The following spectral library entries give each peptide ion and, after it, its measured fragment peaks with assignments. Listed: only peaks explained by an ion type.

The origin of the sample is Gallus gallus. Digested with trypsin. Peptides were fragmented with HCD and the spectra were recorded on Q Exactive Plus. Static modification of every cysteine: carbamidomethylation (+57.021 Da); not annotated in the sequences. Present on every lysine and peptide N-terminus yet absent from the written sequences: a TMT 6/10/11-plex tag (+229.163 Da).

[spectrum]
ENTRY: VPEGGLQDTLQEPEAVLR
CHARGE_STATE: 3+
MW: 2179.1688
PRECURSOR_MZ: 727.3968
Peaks
m/z 101.071 | rel 18 | annotation immonium Q
m/z 175.118 | rel 24 | annotation y1
m/z 217.081 | rel 8 | annotation int(DT)
m/z 227.101 | rel 12 | annotation int(PE)
m/z 230.170 | rel 25 | annotation cleaved tag
m/z 242.149 | rel 10 | annotation int(LQ)
m/z 244.092 | rel 14 | annotation int(QD)
m/z 258.108 | rel 10 | annotation int(QE)
m/z 288.202 | rel 12 | annotation y2
m/z 298.139 | rel 13 | annotation int(PEA)
m/z 301.242 | rel 15 | annotation a1
m/z 329.238 | rel 49 | annotation b1
m/z 342.704 | rel 9 | annotation y6^2
m/z 397.209 | rel 8 | annotation int(PEAV)
m/z 458.307 | rel 22 | annotation y4
m/z 555.337 | rel 13 | annotation b3
m/z 612.356 | rel 10 | annotation b4
m/z 651.363 | rel 7 | annotation b5-18
m/z 669.375 | rel 94 | annotation b5
m/z 684.402 | rel 100 | annotation y6
m/z 754.465 | rel 19 | annotation a6
m/z 782.458 | rel 54 | annotation b6
m/z 795.434 | rel 7 | annotation y7-18
m/z 813.444 | rel 38 | annotation y7
m/z 910.518 | rel 15 | annotation b7
m/z 923.490 | rel 9 | annotation y8-18
m/z 924.476 | rel 21 | annotation y8-17
m/z 941.502 | rel 56 | annotation y8
m/z 1025.542 | rel 16 | annotation b8
m/z 1054.585 | rel 17 | annotation y9
m/z 1108.580 | rel 15 | annotation b9-18
m/z 1126.591 | rel 13 | annotation b9
m/z 1155.635 | rel 8 | annotation y10
m/z 1270.656 | rel 11 | annotation y11
Confidence in the match: confident

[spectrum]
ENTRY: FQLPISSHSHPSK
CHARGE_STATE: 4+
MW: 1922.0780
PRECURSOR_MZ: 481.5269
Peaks
m/z 110.071 | rel 82 | annotation immonium H
m/z 120.081 | rel 22 | annotation immonium F
m/z 225.098 | rel 18 | annotation int(SH)
m/z 230.170 | rel 80 | annotation cleaved tag
m/z 280.683 | rel 15 | annotation y3^2
m/z 376.275 | rel 69 | annotation y1
m/z 377.237 | rel 24 | annotation b1
m/z 463.306 | rel 26 | annotation y2
m/z 477.306 | rel 12 | annotation a2
m/z 505.296 | rel 100 | annotation b2
m/z 548.288 | rel 29 | annotation y8^2
m/z 560.360 | rel 89 | annotation y3
m/z 590.385 | rel 11 | annotation a3
m/z 604.831 | rel 17 | annotation y9^2
m/z 618.379 | rel 45 | annotation b3
m/z 653.358 | rel 27 | annotation y10^2
m/z 784.447 | rel 9 | annotation y5
Confidence in the match: confident